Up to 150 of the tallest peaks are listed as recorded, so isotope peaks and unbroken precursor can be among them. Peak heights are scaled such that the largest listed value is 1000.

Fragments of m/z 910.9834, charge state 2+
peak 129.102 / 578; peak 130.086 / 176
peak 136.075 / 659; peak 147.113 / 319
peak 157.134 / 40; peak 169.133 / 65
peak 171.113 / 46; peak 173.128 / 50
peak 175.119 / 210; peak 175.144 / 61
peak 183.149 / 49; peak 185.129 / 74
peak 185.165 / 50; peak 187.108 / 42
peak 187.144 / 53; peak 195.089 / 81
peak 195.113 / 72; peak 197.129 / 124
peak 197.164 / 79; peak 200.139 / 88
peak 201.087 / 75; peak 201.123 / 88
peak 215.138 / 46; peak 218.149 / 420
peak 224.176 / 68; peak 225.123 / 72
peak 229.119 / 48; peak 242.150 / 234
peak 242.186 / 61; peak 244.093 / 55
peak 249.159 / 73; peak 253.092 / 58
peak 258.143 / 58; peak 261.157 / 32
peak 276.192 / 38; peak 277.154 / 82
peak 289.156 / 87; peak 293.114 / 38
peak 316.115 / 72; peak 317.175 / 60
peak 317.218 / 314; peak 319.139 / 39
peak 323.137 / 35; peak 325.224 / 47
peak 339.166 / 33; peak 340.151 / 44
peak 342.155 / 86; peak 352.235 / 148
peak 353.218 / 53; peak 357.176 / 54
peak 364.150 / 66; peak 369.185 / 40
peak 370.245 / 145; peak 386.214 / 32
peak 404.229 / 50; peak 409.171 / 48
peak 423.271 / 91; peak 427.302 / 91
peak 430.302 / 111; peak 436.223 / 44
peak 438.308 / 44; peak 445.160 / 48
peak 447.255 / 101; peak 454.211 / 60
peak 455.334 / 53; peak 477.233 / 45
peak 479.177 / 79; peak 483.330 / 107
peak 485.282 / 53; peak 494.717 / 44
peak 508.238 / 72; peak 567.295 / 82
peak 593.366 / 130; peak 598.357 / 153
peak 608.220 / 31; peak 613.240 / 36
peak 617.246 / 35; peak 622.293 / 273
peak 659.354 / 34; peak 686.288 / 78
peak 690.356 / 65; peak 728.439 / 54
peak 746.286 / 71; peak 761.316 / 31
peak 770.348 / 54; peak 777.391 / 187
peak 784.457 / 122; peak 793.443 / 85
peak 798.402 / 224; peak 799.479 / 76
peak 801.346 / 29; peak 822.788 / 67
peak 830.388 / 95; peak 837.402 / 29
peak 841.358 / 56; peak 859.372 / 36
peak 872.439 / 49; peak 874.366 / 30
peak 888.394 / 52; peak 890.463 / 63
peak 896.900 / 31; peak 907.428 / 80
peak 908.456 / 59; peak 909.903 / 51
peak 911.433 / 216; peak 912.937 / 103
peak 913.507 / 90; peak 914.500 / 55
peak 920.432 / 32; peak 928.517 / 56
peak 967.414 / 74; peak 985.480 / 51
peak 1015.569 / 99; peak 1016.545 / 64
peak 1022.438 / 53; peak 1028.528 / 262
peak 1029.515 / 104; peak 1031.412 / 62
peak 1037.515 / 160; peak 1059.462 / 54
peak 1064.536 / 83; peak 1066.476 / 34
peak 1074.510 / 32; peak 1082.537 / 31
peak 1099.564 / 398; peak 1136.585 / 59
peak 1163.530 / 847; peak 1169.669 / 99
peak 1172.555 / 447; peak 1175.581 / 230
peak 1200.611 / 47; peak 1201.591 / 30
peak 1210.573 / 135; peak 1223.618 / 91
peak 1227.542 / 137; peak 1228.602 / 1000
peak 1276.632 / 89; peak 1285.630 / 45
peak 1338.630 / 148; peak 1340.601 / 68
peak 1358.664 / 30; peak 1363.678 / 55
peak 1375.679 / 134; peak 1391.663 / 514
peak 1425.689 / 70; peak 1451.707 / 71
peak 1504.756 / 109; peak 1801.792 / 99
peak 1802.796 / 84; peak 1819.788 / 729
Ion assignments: 129.102 [y1-H2O] | 130.086 [y1-NH3] | 136.075 [imm Y] | 147.113 [y1] | 171.113 [internal VA] | 187.108 [internal SV] | 200.139 [y2-H2O] | 201.087 [internal AE] | 201.123 [y2-NH3] | 218.149 [y2] | 224.176 [b2-H2O] | 229.119 [internal LD] | 242.150 [internal LQ] | 242.186 [b2] | 249.159 [internal YI-CO] | 277.154 [internal YI] | 293.114 [internal EY] | 316.115 [internal EDA] | 317.218 [y3] | 352.235 [b3-H2O] | 353.218 [b3-NH3] | 357.176 [internal QLD] | 364.150 [internal AEY] | 370.245 [b3] | 430.302 [y4] | 445.160 [internal EDAE] | 455.334 [a4] | 477.233 [internal AEYI] | 479.177 [internal DAEY] | 483.330 [b4] | 593.366 [y5] | 598.357 [b5] | 784.457 [b7] | 793.443 [y7] | 890.463 [y8-H2O] | 913.507 [b8] | 1028.528 [b9] | 1037.515 [y9] | 1082.537 [b10-NH3] | 1099.564 [b10] | 1136.585 [y10] | 1200.611 [a11] | 1223.618 [y11] | 1228.602 [b11] | 1338.630 [y12] | 1363.678 [a12] | 1391.663 [b12] | 1451.707 [y13] | 1504.756 [b13]
Rank 1: KLQLDSVEDAEYIVAK
ID confidence: confident
Modifications: none
Elemental formula: C81H133N19O28
Bonds covered: 14 of 15
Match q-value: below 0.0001
Protein match: 26S proteasome regulatory subunit RPN3 (G4LV41)
Residues: 287-302
Species: Schistosoma mansoni
Order taken from the database: K1-L2
Apparently also in the isolation window: IANEAHGHVGADLASLC[+57.0215]SEAALQQIR, 3+, precursor 911.12. Ions: 175.119 [y1] | 185.129 [b2] | 728.439 [y6] | 799.479 [y7] | 830.388 [b8] | 928.517 [y8] | 1175.581 [y10] | 1285.630 [b13]

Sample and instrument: The sample material stems from Schistosoma mansoni. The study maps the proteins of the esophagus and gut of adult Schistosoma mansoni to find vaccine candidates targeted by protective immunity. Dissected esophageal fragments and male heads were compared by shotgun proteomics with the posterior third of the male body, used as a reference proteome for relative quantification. The sample: material: male head; time: adult, 45 days after mouse infection; sex: male. Proteins were subjected to digestion with trypsin.